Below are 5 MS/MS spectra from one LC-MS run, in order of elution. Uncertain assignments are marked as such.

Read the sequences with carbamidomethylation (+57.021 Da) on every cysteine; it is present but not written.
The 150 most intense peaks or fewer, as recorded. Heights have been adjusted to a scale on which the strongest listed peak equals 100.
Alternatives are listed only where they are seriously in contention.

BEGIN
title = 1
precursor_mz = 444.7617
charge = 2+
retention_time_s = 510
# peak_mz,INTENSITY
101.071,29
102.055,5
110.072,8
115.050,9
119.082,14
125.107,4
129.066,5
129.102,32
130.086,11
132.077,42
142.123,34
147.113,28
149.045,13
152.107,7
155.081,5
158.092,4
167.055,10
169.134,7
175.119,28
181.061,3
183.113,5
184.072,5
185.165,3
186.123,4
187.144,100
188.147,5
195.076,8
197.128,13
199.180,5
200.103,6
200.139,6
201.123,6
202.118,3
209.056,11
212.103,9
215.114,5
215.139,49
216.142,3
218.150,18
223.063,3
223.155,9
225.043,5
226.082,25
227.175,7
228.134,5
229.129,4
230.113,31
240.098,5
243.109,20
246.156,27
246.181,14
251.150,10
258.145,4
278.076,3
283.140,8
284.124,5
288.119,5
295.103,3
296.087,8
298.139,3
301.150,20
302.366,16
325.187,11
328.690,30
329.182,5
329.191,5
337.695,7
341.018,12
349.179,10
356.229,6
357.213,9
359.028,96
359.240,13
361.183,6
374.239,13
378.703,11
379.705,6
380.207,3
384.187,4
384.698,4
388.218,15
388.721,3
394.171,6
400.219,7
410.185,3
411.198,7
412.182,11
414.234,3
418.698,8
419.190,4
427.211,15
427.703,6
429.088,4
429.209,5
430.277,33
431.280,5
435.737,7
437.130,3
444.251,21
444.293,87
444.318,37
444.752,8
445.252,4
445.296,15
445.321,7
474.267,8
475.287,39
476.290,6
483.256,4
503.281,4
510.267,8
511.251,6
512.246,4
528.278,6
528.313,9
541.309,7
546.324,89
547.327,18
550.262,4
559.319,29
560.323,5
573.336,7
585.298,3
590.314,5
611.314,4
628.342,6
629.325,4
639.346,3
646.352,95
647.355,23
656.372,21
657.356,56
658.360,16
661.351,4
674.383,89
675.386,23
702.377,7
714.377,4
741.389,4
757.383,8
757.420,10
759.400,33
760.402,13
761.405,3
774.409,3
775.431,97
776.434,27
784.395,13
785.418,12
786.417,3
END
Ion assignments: 101.071 = immonium Q; 129.102 = y1-H2O; 130.086 = y1-NH3; 147.113 = y1; 187.144 = a2; 188.147 = a2+i; 197.128 = b2-H2O; 200.103 = int(QA); 200.139 = int(QV-CO); 202.118 = int(TQ-CO); 212.103 = int(TQ-H2O); 215.139 = b2; 216.142 = b2+i; 228.134 = int(QV); 230.113 = int(TQ); 246.181 = y2; 283.140 = int(TQA-H2O); 301.150 = int(TQA); 325.187 = b3-H2O; 328.690 = y6-H2O²⁺; 329.182 = y6-NH3²⁺; 329.191 = y6-H2O²⁺+i; 337.695 = y6²⁺; 356.229 = y3-H2O; 357.213 = y3-NH3; 374.239 = y3; 388.218 = y7²⁺; 388.721 = y7²⁺+i; 400.219 = int(ATQV); 414.234 = b4; 429.209 = int(QATQ); 475.287 = y4; 476.290 = y4+i; 528.313 = y5-H2O; 546.324 = y5; 547.327 = y5+i; 656.372 = y6-H2O; 657.356 = y6-NH3; 658.360 = y6-NH3+i; 674.383 = y6; 675.386 = y6+i; 757.420 = y7-H2O; 775.431 = y7; 776.434 = y7+i
Likeliest peptide: ITQATQVK
Est. probability: 99%
Residues whose order the peaks leave open: none

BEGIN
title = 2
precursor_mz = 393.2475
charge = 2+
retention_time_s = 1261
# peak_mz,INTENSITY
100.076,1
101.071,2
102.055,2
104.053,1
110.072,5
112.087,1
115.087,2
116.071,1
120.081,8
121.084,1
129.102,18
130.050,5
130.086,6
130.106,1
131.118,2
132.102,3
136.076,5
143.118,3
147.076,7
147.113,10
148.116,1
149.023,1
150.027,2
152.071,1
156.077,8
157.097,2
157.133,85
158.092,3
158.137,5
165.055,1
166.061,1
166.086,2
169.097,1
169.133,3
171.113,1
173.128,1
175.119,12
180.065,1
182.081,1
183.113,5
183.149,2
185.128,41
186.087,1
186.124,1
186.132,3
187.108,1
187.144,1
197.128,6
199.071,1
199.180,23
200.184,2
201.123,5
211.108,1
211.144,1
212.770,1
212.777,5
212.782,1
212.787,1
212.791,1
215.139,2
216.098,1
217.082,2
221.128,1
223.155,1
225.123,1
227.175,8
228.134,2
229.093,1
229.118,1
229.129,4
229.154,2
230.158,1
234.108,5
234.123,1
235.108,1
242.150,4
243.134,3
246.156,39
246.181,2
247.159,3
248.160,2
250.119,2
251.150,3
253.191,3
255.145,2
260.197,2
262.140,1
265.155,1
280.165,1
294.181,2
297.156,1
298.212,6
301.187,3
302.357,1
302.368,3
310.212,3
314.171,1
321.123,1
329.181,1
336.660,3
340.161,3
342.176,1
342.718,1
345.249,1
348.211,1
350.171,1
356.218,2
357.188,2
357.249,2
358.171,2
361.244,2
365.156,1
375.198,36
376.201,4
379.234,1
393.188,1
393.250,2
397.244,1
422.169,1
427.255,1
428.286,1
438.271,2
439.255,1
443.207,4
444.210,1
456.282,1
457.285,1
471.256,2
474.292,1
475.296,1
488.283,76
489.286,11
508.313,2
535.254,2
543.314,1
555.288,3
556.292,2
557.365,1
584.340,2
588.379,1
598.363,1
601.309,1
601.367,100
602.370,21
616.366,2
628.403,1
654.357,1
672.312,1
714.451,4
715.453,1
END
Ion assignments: 129.102 = y1-H2O; 130.086 = y1-NH3; 130.106 = y1-H2O+i; 147.113 = y1; 148.116 = y1+i; 157.133 = a2; 158.137 = a2+i; 185.128 = b2; 186.132 = b2+i; 199.180 = int(II-CO); 200.184 = int(II-CO)+i; 227.175 = int(II); 228.134 = int(IN); 229.093 = int(NN); 260.197 = y2; 298.212 = b3; 301.187 = y5²⁺; 342.176 = int(INN); 393.250 = precursor²⁺; 471.256 = y4-NH3; 488.283 = y4; 489.286 = y4+i; 584.340 = y5-NH3; 601.367 = y5; 602.370 = y5+i; 714.451 = y6; 715.453 = y6+i
Likeliest peptide: AIINNLK
Est. probability: 70%

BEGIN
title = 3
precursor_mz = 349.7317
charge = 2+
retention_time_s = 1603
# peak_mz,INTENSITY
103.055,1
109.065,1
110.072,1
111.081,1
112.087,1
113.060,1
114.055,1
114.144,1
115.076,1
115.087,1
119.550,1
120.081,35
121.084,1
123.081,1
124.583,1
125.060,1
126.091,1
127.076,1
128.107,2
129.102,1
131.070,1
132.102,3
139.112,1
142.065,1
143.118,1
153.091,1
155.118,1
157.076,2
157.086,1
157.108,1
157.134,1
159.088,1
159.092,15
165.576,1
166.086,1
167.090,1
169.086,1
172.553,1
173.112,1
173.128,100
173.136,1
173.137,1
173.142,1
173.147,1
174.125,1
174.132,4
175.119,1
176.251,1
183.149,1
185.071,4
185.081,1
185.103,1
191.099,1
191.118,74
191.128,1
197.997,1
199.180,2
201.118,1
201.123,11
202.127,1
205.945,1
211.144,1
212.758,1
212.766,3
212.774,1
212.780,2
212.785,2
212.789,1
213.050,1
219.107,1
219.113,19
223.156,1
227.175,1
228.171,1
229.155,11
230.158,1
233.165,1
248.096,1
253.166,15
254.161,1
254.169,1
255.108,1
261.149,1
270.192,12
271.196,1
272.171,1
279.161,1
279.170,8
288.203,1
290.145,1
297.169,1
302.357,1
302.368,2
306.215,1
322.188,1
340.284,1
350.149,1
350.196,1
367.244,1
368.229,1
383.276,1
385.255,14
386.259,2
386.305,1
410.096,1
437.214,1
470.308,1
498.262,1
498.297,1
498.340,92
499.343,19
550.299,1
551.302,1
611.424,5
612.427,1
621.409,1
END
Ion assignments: none made
Likeliest peptide: none found

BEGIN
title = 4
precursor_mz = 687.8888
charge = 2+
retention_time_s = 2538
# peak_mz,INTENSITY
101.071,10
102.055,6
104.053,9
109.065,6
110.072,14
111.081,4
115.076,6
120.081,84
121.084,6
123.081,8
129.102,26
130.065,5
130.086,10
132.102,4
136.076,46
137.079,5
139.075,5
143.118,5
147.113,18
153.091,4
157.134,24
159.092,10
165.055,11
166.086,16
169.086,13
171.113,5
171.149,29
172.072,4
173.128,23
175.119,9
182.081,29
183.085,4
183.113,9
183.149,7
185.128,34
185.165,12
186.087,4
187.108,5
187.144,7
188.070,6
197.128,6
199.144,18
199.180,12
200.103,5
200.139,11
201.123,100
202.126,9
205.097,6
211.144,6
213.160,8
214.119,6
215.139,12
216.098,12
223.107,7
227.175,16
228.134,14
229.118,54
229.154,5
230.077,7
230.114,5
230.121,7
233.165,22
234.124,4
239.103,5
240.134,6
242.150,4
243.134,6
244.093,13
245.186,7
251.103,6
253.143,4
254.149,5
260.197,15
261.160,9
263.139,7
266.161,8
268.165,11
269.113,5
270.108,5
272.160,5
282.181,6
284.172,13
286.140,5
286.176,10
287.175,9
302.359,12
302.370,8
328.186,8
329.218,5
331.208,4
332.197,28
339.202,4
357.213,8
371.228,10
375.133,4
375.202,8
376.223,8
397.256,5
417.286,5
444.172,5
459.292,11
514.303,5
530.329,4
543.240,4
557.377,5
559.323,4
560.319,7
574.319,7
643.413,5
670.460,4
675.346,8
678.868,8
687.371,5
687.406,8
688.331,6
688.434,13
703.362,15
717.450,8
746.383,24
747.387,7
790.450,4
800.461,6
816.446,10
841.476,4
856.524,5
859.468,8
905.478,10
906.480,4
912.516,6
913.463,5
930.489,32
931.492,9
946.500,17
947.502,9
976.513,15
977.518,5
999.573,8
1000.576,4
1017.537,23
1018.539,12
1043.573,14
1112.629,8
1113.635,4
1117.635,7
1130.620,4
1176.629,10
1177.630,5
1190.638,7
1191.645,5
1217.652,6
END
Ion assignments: 101.071 = immonium Q; 104.053 = immonium M; 129.102 = y1-H2O; 130.086 = y1-NH3; 147.113 = y1; 171.149 = a2; 199.144 = b2; 260.197 = y2; 268.165 = b3-H2O; 286.176 = b3; 459.292 = y4; 530.329 = y5; 643.413 = y6; 790.450 = y7; 841.476 = y8-CH4SO; 905.478 = y8; 906.480 = y8+i; 912.516 = y9-CH4SO; 976.513 = y9; 977.518 = y9+i; 1112.629 = y11-CH4SO; 1113.635 = y11-CH4SO+i; 1176.629 = y11; 1177.630 = y11+i
Likeliest peptide: VVSLADM[Oxidation]LAQAIK
Est. probability: 90%
Residues whose order the peaks leave open: Q10-A11

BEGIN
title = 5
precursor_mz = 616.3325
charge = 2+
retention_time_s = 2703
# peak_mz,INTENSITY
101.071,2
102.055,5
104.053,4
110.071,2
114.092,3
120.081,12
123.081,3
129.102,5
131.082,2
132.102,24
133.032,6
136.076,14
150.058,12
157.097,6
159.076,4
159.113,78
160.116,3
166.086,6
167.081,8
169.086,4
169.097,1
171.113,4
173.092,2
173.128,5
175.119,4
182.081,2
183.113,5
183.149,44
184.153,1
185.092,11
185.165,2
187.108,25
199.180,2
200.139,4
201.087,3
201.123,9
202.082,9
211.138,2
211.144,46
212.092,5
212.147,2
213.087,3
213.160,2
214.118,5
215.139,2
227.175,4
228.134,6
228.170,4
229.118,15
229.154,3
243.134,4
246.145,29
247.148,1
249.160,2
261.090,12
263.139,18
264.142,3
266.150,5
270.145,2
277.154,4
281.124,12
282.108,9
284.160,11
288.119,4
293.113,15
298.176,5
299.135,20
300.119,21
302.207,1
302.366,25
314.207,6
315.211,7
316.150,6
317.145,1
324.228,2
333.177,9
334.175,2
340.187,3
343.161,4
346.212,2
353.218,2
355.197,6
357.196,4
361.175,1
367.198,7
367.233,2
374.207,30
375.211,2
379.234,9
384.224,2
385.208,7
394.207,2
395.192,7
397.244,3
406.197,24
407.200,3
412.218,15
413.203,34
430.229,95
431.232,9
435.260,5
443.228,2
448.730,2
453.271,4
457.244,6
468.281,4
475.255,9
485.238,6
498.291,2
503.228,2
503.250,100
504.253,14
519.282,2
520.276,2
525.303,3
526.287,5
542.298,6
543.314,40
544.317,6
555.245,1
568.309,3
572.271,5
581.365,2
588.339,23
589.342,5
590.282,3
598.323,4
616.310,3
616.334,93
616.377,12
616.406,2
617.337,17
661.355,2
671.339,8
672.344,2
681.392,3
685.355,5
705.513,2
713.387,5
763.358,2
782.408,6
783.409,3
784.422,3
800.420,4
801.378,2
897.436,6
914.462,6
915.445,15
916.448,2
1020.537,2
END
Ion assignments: none made
Likeliest peptide: no confident match

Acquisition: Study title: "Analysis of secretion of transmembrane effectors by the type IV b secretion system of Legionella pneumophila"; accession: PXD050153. Sample organism: Legionella pneumophila. Protein digestion was performed with trypsin. Fragmentation was carried out by HCD, with Q Exactive as the instrument.